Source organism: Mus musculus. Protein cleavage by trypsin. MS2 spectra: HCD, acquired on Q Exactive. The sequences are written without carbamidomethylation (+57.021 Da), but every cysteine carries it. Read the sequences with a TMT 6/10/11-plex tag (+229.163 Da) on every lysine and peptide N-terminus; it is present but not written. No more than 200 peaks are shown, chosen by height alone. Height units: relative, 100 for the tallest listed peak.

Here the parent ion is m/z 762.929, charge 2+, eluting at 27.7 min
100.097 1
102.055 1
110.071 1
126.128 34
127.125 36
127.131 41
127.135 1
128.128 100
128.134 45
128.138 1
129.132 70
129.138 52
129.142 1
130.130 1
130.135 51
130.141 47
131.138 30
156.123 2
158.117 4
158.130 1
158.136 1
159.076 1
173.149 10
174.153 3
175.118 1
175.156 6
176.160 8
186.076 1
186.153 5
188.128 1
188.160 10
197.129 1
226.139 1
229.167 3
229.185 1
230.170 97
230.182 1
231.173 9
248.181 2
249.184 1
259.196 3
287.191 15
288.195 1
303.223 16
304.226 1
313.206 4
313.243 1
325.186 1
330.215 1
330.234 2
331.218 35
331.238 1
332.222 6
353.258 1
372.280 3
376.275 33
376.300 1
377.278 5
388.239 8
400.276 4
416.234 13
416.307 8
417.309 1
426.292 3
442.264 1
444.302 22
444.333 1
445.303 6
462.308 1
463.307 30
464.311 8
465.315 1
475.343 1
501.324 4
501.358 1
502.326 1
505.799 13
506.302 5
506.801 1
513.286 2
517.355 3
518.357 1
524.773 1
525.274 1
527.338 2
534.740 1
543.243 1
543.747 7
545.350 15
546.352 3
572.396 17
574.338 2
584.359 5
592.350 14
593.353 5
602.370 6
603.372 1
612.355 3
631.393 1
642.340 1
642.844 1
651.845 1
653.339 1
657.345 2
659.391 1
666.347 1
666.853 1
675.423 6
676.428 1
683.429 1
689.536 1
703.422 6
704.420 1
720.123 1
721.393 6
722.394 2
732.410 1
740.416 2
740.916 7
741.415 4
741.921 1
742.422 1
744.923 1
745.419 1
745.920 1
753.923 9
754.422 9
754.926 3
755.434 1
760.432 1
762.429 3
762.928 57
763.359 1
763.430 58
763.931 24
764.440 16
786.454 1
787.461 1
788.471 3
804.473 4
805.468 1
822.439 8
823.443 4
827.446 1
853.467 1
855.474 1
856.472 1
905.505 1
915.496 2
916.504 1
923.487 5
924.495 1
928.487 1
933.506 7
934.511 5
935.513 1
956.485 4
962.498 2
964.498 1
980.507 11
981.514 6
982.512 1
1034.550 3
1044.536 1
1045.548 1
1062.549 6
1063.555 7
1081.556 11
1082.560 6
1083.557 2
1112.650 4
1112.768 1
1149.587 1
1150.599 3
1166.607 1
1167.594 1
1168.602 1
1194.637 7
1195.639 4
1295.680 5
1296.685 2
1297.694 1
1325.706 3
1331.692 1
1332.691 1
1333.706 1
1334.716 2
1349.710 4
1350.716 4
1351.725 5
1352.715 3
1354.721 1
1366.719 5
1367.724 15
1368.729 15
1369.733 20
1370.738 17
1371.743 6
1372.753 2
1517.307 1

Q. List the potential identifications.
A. TLTGTTEESK (99%)

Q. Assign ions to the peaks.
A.
y1+	376.275
y2+	463.307
y3+	592.350
y4+	721.393
y5+	822.439
y6+	923.487
y7+	980.507
y8+	1081.556
y9+	1194.637
b1+	331.218
b2+	444.302
b3+	545.350
b4+	602.370
b5+	703.422
b6+	804.473
b7+	933.506
b8+	1062.549
b9+	1149.587
y3-H2O+	574.338
y7-H2O+	962.498
y8-H2O+	1063.555
b2-H2O+	426.292
b3-H2O+	527.338
b4-H2O+	584.359
b6-H2O+	786.454
b7-H2O+	915.496
b8-H2O+	1044.536
a1+	303.223
a2+	416.307
a3+	517.355
a5+	675.423
a8+	1034.550
parent-H2O++	753.923
parent++	762.928
internal TG	159.076
imm E	102.055
whole tag	230.170
reporter	126.128
reporter	127.125
reporter	127.131
reporter	127.135
reporter	128.128
reporter	128.134
reporter	128.138
reporter	129.132
reporter	129.138
reporter	129.142
reporter	130.130
reporter	130.135
reporter	130.141
reporter	131.138
whole tag 13C	231.173
a1+ 13C	304.226
b1+ 13C	332.222
y1+ 13C	377.278
a2+ 13C	417.309
b2+ 13C	445.303
y2+ 13C	464.311
y2+ 13C2	465.315
a3+ 13C	518.357
b3+ 13C	546.352
y3+ 13C	593.353
b4+ 13C	603.372
a5+ 13C	676.428
b5+ 13C	704.420
y4+ 13C	722.394
parent-H2O++ 13C	754.422
parent-H2O++ 13C2	754.926
parent-H2O++ 13C3	755.434
parent++ 13C	763.430
parent++ 13C2	763.931
parent++ 13C3	764.440
b6-H2O+ 13C	787.461
y5+ 13C	823.443
b7-H2O+ 13C	916.504
y6+ 13C	924.495
b7+ 13C	934.511
b7+ 13C2	935.513
y7+ 13C	981.514
y7+ 13C2	982.512
b8-H2O+ 13C	1045.548
y8+ 13C	1082.560
y8+ 13C2	1083.557
y9+ 13C	1195.639

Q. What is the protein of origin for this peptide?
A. Collagen, type VI, alpha 3 (Col6a3, J3QQ16), residues 218 to 227.

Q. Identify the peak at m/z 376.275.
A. m/z 376.275 = y1+; the last residue (K), charge 1+.

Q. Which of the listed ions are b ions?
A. b1, b2, b3, b4, b5, b6, b7, b8 and b9.

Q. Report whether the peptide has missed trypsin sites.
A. No missed sites.